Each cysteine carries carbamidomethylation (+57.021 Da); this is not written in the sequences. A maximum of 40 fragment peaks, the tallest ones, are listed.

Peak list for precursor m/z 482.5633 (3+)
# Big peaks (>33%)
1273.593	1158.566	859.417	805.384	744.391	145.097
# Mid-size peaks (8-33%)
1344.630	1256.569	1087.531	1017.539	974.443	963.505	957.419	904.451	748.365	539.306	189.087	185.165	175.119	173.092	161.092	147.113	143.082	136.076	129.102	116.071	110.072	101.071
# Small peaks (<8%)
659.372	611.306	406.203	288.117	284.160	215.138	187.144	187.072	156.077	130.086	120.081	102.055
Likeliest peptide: TADALDDFHRER
Reliability: confident
Intensity explained: 64%
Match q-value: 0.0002
Protein's organism: Trypanosoma brucei
Neutral mass: 1444.668 Da
Order taken from the database: F8-E11
Ion assignments: 175.119: y1 | 744.391: y5 | 859.417: y6 | 974.443: y7 | 1087.531: y8 | 1158.566: y9 | 1273.593: y10 | 1344.630: y11 | 173.092: b2 | 288.117: b3 | 957.419: y7-NH3 | 1256.569: y10-NH3 | 145.097: a2 | 187.072: int(AD) | 102.055: imm E | 110.072: imm H | 120.081: imm F

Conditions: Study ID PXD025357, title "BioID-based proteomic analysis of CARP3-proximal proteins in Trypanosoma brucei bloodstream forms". This one is from Trypanosoma brucei. Sample details: material: cells; time: bloodstream form. The digestion used trypsin. MS used: Q Exactive. Fragment peaks have been charge-reduced to 1+ wherever their charge could be determined.